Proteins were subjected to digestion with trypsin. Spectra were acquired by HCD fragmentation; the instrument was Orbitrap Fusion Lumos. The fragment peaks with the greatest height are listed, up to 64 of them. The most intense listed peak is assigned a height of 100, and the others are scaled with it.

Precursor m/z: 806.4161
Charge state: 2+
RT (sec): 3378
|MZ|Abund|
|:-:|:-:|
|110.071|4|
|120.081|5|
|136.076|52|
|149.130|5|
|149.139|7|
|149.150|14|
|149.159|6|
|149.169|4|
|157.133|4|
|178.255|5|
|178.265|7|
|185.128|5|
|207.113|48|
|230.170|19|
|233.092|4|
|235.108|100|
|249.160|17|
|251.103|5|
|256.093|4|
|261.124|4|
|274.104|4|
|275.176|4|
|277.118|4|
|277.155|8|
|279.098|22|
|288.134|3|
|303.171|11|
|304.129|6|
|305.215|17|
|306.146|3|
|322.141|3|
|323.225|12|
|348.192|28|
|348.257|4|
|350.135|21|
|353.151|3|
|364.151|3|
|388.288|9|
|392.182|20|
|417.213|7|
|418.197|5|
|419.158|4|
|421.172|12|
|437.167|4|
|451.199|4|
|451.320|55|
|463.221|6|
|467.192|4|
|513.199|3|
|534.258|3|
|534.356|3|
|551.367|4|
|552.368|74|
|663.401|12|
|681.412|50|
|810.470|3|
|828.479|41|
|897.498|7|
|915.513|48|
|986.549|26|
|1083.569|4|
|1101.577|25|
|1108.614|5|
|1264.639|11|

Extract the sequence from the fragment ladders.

The precursor's neutral mass is 1610.818 Da, given m/z 806.4161 and charge 2+.

y ions in order from the C-terminus, measured from water plus a proton (19.018):
y1 451.320: +432.302 = K(+304.21)
y2 552.368: +101.048 = T
y3 681.412: +129.044 = E
y4 828.479: +147.067 = F
y5 915.513: +87.034 = S
y6 986.549: +71.036 = A
y7 1101.577: +115.028 = D
y8 1264.639: +163.062 = Y
Intact peptide (MH+) less the final y ion: 347.19 = an open gap

Reading from the N-terminal end, the b series starts at a proton (1.007):
b2 235.108: +234.101 = a gap that could be A + Y, or F + S, or H + P
b3 348.192: +113.084 = L/I

Putting the steps together: (234.101 Da)LYDASFETK[TMTpro]. This is not a full sequence. L is written for L/I.

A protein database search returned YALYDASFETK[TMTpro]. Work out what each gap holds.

Gap 234.101 -> YA (234.100)
Total: 1610.815 Da calculated, 1610.818 Da from the precursor.

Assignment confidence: very strong
Peak identities: 120.081 Imm-F, 136.076 Imm-Y, 157.133 internal AL-CO, 185.128 internal AL, 207.113 a(2), 235.108 b(2), 249.160 internal LY-CO, 251.103 internal YD-CO, 256.093 internal DAS-H2O, 274.104 internal DAS, 277.118 internal FE, 277.155 internal LY, 279.098 internal YD, 288.134 internal ASF-H2O, 305.215 whole tag, 306.146 internal ASF, 348.192 b(3), 350.135 internal YDA, 364.151 internal SFE, 392.182 internal LYD, 421.172 internal DASF, 437.167 internal YDAS, 451.320 y(1), 463.221 internal ALYD, 534.356 y(2)-H2O, 552.368 y(2), 663.401 y(3)-H2O, 681.412 y(3), 810.470 y(4)-H2O, 828.479 y(4), 897.498 y(5)-H2O, 915.513 y(5), 986.549 y(6), 1083.569 y(7)-H2O, 1101.577 y(7), 1264.639 y(8)